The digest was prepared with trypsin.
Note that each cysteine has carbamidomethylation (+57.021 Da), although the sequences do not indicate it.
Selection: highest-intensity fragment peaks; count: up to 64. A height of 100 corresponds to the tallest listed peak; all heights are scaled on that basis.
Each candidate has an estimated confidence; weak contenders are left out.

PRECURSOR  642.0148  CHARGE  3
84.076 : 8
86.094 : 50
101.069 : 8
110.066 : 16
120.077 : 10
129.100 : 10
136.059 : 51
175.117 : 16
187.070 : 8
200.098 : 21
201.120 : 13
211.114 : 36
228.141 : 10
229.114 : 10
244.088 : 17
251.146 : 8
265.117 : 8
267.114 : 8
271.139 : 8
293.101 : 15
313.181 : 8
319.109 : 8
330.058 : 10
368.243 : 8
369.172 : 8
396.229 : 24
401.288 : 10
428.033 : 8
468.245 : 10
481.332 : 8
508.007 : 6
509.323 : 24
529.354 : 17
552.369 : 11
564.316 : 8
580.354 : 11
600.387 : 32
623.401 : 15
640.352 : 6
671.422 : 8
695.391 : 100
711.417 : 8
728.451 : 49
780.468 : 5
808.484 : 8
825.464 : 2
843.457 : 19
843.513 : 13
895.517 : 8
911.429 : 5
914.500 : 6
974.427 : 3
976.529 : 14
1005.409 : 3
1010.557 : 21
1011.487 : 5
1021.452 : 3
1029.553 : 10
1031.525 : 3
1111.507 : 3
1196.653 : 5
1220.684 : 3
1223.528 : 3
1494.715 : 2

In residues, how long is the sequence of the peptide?
Residues: 19.

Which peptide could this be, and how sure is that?
ARPAIADLSDADGAAQLLR (0.99)

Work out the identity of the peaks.
175.117: y1+, 401.288: y3+, 529.354: y4+, 600.387: y5+, 671.422: y6+, 728.451: y7+, 843.457: y8+, 914.500: y9+, 1029.553: y10+, 228.141: b2+, 396.229: b4+, 509.323: b5+, 580.354: b6+, 695.391: b7+, 808.484: b8+, 895.517: b9+, 1010.557: b10+, 711.417: y7-NH3+, 825.464: y8-H2O+, 1011.487: y10-H2O+, 211.114: b2-NH3+, 368.243: a4+, 481.332: a5+, 552.369: a6+, 780.468: a8+, 187.070: int(AD), 271.139: int(AAQ), 468.245: int(PAIAD), 86.094: L/I immonium, 101.069: Q immonium

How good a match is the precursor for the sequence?
Computed m/z 642.0131, giving +2.7 ppm error.